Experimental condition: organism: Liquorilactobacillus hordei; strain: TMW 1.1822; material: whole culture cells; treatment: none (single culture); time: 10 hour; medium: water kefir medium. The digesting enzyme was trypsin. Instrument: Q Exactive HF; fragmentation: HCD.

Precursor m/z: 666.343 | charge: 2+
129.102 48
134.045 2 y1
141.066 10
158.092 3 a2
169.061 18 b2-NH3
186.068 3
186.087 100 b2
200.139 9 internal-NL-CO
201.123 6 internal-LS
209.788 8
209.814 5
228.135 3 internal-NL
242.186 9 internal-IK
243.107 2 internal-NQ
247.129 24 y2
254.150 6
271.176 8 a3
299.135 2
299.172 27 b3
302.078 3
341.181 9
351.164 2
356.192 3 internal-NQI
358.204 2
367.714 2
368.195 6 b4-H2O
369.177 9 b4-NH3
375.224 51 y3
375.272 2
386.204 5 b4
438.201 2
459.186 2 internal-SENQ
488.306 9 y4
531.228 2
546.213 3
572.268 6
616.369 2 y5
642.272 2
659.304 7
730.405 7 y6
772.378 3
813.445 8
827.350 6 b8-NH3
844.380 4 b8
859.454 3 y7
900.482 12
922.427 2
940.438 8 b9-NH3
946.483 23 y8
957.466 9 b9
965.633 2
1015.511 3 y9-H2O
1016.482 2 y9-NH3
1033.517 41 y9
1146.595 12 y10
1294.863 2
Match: ANLSSENQIKID [99%]
Share of listed intensity explained: 74%
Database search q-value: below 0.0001
Source protein: Heat-shock protein Hsp20 (BSQ49_11185, A0A3S6QRJ1)
Measured neutral mass: 1330.671 Da
Order not shown by the fragments: A1-N2